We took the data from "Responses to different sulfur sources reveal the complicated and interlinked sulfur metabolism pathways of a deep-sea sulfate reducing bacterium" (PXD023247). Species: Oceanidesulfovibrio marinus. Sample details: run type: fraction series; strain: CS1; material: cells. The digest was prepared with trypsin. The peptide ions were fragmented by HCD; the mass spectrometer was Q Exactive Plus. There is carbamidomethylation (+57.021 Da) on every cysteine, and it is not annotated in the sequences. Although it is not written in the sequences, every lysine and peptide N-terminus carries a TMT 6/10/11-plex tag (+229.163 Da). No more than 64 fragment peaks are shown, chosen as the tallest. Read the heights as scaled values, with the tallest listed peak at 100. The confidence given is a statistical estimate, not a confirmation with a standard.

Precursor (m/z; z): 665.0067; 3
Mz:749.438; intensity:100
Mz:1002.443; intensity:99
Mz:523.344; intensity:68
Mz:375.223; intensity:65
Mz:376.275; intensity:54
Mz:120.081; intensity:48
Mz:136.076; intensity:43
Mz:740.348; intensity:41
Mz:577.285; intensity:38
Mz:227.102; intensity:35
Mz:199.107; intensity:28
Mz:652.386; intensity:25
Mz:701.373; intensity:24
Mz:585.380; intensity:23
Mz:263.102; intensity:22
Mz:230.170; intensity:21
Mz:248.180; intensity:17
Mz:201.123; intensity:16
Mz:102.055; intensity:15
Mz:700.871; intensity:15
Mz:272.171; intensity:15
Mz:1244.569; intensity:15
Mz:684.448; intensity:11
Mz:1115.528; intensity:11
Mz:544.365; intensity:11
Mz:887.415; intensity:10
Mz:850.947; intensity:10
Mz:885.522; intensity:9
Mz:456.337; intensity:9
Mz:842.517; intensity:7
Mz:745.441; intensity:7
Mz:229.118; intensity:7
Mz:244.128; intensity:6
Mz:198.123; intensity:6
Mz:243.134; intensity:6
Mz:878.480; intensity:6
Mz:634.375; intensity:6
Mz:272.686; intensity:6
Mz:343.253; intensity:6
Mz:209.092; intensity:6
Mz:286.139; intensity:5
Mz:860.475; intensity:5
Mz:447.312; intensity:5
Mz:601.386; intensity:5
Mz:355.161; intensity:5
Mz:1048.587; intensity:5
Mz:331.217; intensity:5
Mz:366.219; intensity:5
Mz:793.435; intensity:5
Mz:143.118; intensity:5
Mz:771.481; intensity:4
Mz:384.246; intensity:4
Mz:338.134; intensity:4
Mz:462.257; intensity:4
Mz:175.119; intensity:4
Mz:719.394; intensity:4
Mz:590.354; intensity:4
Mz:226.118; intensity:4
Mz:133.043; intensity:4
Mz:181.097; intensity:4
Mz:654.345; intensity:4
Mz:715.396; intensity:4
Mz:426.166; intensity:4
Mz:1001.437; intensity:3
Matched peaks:
Imm-E: 102.055
Imm-F: 120.081
Imm-Y: 136.076
EP-CO internal: 199.107
DI-CO internal: 201.123
EP-H2O internal: 209.092
EP internal: 227.102
DI internal: 229.118
cleaved tag: 230.170
IE internal: 243.134
FD internal: 263.102
b1: 331.217
y4-H2O²⁺: 366.219
y4²⁺: 375.223
y1: 376.275
DYF internal: 426.166
b2: 462.257
y2: 523.344
b3: 577.285
y3-H2O: 634.375
y3: 652.386
b4: 740.348
y4: 749.438
y5-H2O: 860.475
y5: 878.480
b5: 887.415
b6: 1002.443
b7: 1115.528
b8: 1244.569
Suggested sequence: TMDYFDIEPEFK
P(correct): 99%
Mods: only the fixed ones
Chemical formula: C87[13C]8H139N15[15N]2O27S
Precursor error: +1.3 ppm
Matched intensity: 75%
Protein match: ABC transporter ATP-binding protein (DQK91_04925, A0A6P1ZK92)
Residues: 310-321
Observed mass: 1991.998 Da
Order taken from the database: none